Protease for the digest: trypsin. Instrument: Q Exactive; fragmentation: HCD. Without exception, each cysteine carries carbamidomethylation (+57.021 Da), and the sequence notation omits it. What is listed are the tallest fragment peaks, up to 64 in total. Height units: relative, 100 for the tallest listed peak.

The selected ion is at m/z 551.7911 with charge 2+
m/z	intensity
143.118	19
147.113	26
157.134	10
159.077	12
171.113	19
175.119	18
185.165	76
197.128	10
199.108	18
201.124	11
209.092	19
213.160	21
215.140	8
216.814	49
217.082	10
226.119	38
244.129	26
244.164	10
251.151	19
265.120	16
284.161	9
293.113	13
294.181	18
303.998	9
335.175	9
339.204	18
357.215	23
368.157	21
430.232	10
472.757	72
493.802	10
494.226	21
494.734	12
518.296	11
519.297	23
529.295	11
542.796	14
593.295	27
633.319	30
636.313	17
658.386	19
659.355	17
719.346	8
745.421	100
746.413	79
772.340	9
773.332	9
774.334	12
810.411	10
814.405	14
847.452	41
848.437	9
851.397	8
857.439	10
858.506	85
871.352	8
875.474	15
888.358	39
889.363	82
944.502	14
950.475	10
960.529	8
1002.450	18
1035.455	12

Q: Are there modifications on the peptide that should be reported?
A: The answer is no.

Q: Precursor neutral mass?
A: Evaluating 2 × (m/z − 1.00728) gives 1101.568 Da.

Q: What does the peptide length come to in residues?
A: 10 residues long.

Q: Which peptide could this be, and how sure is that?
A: ASPTLDLTER (confidence 0.99)

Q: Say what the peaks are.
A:
159.08: b2
175.12: y1
472.76: y8^2
518.30: y4
633.32: y5
746.41: y6
847.45: y7
944.50: y8

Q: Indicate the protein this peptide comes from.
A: Synaptojanin-1 (SYNJ1, A0A3Q1MIH5), residues 1699 to 1708.

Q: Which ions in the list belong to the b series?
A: b2.

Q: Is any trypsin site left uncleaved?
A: None present.

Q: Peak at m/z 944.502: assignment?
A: The identity of the m/z 944.502 peak is y8: the last 8 residues (PTLDLTER), charge 1+.